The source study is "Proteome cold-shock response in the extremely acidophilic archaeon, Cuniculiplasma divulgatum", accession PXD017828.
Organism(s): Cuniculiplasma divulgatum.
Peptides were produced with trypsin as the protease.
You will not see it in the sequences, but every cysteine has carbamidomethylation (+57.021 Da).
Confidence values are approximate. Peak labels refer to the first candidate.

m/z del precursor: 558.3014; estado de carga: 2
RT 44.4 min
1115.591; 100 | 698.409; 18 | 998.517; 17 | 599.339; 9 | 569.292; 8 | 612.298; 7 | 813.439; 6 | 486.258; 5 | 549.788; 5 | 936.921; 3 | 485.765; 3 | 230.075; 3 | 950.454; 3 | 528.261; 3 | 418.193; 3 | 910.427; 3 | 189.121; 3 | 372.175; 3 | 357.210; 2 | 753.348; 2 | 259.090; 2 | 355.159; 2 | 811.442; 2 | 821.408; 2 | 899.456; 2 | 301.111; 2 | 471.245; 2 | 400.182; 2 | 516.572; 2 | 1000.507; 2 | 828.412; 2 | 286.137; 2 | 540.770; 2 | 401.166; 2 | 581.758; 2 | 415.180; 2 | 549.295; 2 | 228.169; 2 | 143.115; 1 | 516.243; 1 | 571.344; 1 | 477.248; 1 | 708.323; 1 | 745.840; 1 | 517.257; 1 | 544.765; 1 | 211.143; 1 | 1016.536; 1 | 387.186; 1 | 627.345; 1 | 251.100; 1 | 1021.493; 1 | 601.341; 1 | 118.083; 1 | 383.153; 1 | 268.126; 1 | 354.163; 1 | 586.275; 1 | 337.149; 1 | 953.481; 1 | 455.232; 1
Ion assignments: prec at 1115.591; b6 at 698.409; b9 at 998.517; b5 at 599.339; b7 at 813.439; b4 at 486.258; prec-NH3^2 at 549.788; y4 at 418.193; y2 at 189.121; int. EEL at 372.175; b3 at 357.210; int. EELV at 471.245; y4-H2O at 400.182; y3-NH3 at 286.137; y4-NH3 at 401.166; prec-H2O^2 at 549.295; b2 at 228.169; a5 at 571.344; y5 at 517.257; b2-NH3 at 211.143; y9 at 1016.536; int. KEE at 387.186; int. EEL-H2O at 354.163; b8-H2O^2 at 455.232
Top hit: VKEELVDNAV
Match confidence: 99%
Alternative assignments: none found
Modified residues: none | Chemical formula: C48H82N12O18 | Calculated mass: 1114.5870 Da | Bonds covered: 9 of 9 | Taxon: Cuniculiplasma divulgatum | Observed mass: 1114.588 Da | Order not fixed by the main ion series: none